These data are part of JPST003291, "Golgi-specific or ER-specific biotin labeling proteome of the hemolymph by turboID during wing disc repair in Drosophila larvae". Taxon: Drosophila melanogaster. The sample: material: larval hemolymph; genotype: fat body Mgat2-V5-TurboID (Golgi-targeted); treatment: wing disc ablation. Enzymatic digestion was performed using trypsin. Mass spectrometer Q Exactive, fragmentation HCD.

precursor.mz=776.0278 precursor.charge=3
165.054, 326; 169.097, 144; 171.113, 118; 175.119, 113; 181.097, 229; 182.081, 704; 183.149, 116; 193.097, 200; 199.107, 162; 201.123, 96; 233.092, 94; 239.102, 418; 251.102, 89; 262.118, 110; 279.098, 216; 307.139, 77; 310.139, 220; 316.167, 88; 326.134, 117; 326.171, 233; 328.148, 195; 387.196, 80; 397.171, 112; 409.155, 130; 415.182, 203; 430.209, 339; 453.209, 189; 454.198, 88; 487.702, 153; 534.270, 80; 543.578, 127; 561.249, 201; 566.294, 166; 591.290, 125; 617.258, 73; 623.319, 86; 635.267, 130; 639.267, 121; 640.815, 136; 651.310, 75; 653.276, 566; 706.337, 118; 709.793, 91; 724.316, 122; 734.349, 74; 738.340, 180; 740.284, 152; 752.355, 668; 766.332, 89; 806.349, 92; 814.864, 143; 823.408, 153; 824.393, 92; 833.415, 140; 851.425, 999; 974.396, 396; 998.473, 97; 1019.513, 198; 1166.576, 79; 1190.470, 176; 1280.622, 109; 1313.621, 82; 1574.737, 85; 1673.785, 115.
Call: LSHDLGEVPAFNMYVPTESGY, 0.99
Modified residues: none; Formula: C105H152N24O34S; Theoretical neutral mass: 2325.0623 Da; Explained intensity: 66%; Peptide ends: one end was not made by the enzyme
Annotated peaks:
mz,ion
182.081,y1
239.102,y2
326.134,y3
653.276,y6
201.123,b2
453.209,b4
566.294,b5
623.319,b6
752.355,b7
851.425,b8
1019.513,b10
1166.576,b11
1280.622,b12
640.815,b12²⁺
706.337,b13²⁺
1574.737,b14
1673.785,b15
635.267,y6-H2O
734.349,b7-H2O
833.415,b8-H2O
169.097,PA internal
171.113,LG internal
181.097,PT-H2O internal
199.107,PT internal
262.118,FN internal
310.139,PTE-H2O internal
316.167,PAF internal
326.171,EVP internal
328.148,PTE internal
409.155,NMY internal
415.182,DLGE internal
430.209,PAFN internal
561.249,PAFNM internal
724.316,PAFNMY internal